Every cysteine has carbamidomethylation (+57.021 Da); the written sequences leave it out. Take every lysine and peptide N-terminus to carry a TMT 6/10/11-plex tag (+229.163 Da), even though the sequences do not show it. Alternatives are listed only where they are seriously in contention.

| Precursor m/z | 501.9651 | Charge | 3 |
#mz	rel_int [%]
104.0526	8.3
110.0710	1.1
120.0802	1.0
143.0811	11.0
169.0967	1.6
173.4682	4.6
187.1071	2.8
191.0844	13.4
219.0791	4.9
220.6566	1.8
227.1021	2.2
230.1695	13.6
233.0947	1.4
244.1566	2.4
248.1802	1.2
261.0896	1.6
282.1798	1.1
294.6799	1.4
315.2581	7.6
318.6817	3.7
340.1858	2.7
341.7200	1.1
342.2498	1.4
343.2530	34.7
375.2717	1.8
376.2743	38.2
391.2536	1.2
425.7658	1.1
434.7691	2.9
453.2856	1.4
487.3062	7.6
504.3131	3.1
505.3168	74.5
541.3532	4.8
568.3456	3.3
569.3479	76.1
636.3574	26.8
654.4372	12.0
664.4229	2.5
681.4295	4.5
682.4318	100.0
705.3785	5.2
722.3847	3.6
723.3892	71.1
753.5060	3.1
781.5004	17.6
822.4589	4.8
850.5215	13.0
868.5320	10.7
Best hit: IPELVSMEK (confidence 99%)
PTMs: only the fixed ones | Formula: C62[13C]8H120N12[15N]2O19S | Error: -3.3 ppm | Intensity explained: 92% | Cleavages seen: 7 of 8 | Source protein: 37S ribosomal protein S35, mitochondrial (CTHT_0011390, G0S0V6) | Order not shown by the fragments: P2-E3
Ions assigned: immonium M = 104.0526, internal VS-H2O = 169.0967, internal VS = 187.1071, internal SM-CO = 191.0844, internal SM = 219.0791, internal PE = 227.1021, whole tag = 230.1695, internal ME-CO = 233.0947, y2-H2O^2+ = 244.1566, internal ME = 261.0896, a1 = 315.2581, y3^2+ = 318.6817, internal PEL = 340.1858, b1 = 343.2530, y1 = 376.2743, y2-H2O = 487.3062, y2 = 505.3168, a3 = 541.3532, b3 = 569.3479, y3 = 636.3574, a4 = 654.4372, b4-H2O = 664.4229, b4 = 682.4318, y4-H2O = 705.3785, y4 = 723.3892, a5 = 753.5060, b5 = 781.5004, y5 = 822.4589, b6-H2O = 850.5215, b6 = 868.5320

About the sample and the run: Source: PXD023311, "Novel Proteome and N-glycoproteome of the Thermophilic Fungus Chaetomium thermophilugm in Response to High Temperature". The sample is from Thermochaetoides thermophila. Digestion of the proteins employed trypsin. MS instrument: Q Exactive Plus | fragmentation: HCD.